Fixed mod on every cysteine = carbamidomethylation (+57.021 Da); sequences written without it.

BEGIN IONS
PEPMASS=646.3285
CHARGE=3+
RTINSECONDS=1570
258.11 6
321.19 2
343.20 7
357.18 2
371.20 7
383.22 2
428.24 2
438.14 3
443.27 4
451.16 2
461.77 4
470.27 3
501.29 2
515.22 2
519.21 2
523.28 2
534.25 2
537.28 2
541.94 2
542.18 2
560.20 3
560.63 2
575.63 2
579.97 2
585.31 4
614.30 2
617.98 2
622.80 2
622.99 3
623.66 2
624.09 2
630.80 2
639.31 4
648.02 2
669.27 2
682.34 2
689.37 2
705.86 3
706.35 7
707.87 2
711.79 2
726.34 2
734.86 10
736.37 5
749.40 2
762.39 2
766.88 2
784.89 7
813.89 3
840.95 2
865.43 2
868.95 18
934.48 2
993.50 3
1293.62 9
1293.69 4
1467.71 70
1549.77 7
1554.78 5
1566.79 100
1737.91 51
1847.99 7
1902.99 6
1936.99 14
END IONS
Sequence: AEGIVGGNAMDRHNLNLR (90%)
Modified residues: none
Precursor error: -3.1 ppm
Matched intensity: 51%
Backbone bonds with an ion: 6 of 17
From protein: SusC-like TonB-dependent receptor (Fjoh_2043, A5FI95)
Protein's organism: Flavobacterium johnsoniae
Measured neutral mass: 1935.964 Da
Peak identities: 1566.79 is y14, 1467.71 is y13, 868.95 is y16^2+, 371.20 is b4, 1549.77 is y14-NH3, 343.20 is a4, 258.11 is b3, 461.77 is y7^2+, 705.86 is y12^2+, 560.63 is y15^3+, 749.40 is y6-NH3

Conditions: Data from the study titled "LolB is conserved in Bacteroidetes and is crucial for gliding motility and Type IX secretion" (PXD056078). Organism: Flavobacterium johnsoniae. For digestion, trypsin was used. The mass spectrometer used for acquisition was timsTOF Pro.